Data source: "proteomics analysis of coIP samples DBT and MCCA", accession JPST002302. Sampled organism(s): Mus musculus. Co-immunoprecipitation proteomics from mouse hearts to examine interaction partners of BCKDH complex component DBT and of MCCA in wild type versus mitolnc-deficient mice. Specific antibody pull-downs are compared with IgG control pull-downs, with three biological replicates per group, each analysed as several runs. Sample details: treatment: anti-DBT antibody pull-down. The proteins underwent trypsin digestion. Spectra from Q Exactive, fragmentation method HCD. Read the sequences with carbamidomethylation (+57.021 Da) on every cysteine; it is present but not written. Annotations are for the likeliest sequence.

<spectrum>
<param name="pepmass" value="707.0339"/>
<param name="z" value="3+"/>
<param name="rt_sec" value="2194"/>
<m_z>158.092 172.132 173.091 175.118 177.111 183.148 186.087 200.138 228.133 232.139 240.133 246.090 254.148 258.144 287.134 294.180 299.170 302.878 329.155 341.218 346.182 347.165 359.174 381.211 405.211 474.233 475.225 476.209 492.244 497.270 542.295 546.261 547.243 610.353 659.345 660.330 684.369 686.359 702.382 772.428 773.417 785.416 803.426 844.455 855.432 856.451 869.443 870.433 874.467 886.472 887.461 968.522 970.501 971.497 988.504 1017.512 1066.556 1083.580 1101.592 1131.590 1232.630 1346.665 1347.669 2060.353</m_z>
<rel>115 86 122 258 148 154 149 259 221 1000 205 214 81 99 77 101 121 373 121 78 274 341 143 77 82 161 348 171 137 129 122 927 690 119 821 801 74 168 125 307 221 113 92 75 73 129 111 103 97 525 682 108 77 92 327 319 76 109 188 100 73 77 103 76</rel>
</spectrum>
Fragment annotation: 175.118 is y1 +R, 232.139 is y2 +G, 346.182 is y3 +N, 475.225 is y4 +E, 546.261 is y5 +A, 659.345 is y6 +L, 772.428 is y7 +L, 886.472 is y8 +N, 1017.512 is y9 +M, 258.144 is b2 +EK, 405.211 is b3 +F, 492.244 is b4 +S, 702.382 is b6 +PL, 803.426 is b7 +T, 874.467 is b8 +A, 988.504 is b9 +N, 1101.592 is b10 +L, 1232.630 is b11 +M, 1346.665 is b12 +N, 158.092 is y1-17, 329.155 is y3-17, 869.443 is y8-17, 240.133 is b2-18, 474.233 is b4-18, 684.369 is b6-18, 785.416 is b7-18, 856.451 is b8-18, 970.501 is b9-18, 1083.580 is b10-18, 542.295 is b10-18^2, 173.091 is TA internal, 186.087 is AN internal, 200.138 is NL-28 internal, 228.133 is NL internal, 246.090 is MN internal, 287.134 is TAN internal, 299.170 is ANL internal, 341.218 is NLL internal, 359.174 is NLM internal, 497.270 is PLTAN internal, 610.353 is PLTANL internal, 971.497 is b9-18 isotope, 1347.669 is b12 isotope
Likeliest peptide: EKFSPLTANLMNLLAENGR via the M+1 peak
Certainty: 75%
Close rivals: EKFSPLTANLMNLLAEN[Deamidated]GR, 15%
Source protein: ATP synthase peripheral stalk subunit OSCP, mitochondrial (Atp5po, Q9DB20) | Taxon: Mus musculus | Precursor neutral mass: 2118.080 Da (M+1 peak)